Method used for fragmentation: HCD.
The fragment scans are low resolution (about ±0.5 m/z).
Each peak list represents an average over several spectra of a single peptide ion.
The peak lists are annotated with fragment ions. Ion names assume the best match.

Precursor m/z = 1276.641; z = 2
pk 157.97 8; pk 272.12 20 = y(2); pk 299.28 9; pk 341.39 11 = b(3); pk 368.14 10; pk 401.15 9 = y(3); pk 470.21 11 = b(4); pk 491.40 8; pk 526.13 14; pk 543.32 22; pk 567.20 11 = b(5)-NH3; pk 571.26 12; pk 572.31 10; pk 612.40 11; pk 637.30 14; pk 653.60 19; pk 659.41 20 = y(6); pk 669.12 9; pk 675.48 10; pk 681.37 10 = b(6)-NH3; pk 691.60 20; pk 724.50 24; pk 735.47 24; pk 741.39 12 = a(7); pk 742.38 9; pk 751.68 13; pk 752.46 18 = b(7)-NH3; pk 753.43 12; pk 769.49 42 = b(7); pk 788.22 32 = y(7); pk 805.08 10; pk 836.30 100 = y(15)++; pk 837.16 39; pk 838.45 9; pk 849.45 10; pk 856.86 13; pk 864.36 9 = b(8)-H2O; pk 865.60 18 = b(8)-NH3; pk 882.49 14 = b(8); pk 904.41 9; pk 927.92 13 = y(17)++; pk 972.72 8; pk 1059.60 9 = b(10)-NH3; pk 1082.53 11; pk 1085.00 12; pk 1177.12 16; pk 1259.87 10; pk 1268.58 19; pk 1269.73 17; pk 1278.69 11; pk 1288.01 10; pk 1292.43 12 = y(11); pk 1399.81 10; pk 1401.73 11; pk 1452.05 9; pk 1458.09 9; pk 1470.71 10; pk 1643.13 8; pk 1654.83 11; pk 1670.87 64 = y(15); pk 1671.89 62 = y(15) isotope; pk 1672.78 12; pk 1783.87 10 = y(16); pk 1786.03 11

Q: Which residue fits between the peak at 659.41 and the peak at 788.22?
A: The interval measures 128.81 and matches glutamate (E), residue mass 129.04.

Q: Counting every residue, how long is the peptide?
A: A total of 23 residues.

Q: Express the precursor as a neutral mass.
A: 2551.267 Da [(m/z − 1.00728) × 2].

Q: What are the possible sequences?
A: LLNENNALPPLANFKDESGNEPR
Estimated confidence: near certain